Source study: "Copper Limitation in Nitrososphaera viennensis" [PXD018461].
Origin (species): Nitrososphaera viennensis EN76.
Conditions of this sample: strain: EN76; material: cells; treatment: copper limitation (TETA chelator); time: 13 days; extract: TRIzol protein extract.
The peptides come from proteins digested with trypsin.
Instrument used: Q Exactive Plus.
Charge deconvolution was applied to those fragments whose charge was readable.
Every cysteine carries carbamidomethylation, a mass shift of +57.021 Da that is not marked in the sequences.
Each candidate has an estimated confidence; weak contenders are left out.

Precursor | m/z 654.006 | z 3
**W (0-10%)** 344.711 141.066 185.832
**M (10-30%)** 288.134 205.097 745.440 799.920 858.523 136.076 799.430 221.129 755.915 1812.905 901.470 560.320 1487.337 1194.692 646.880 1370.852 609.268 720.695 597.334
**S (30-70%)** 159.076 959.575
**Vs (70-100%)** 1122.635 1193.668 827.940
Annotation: y5 at 560.320, y6 2+ +K at 344.711, y7 +G at 745.440, y8 +L at 858.523, y9 +T at 959.575, y10 +Y at 1122.635, y11 +A at 1193.668, y11 2+ at 597.334, y12 2+ +V at 646.880, y14 2+ +SM at 755.915, y15 2+ +S at 799.430, y16 2+ +G at 827.940, y17 2+ +F at 901.470, b2 +GT at 159.076, b2-H2O at 141.066, b3-H2O at 288.134, int FG at 205.097, imm. Y at 136.076
Top candidate: GTFGSSMVAYTLGKGPMKK
Estimated confidence: 99%
Modifications: none
Bond coverage: 12 of 18
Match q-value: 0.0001
Source protein: Probable cytosol aminopeptidase (pepA, A0A060HHF3)
Position in protein: 55-73
Species: Nitrososphaera viennensis
Order not fixed by the main ion series: G1-T2, S6-M7, G15-K19